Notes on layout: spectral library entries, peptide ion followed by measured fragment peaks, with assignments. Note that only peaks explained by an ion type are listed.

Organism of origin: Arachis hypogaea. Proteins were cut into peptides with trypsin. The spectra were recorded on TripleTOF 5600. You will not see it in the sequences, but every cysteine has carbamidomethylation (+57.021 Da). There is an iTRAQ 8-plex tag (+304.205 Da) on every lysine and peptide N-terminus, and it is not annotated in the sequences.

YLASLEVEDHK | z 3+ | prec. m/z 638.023
• 110.071 — 23 "imm(H)"
• 136.074 — 31 "imm(Y)"
• 305.214 — 25 "intact tag"
• 440.283 — 11 "a1"
• 451.322 — 49 "y1"
• 468.273 — 37 "b1"
• 581.364 — 17 "b2"
• 588.375 — 16 "y2"
• 703.409 — 20 "y3"
• 721.419 — 17 "b4-18"
• 739.430 — 32 "b4"
• 832.447 — 17 "y4"
• 852.527 — 15 "b5"
• 931.519 — 14 "y5"
• 981.552 — 29 "b6"
• 1912.061 — 100 "precursor"
ID confidence: very strong, 99%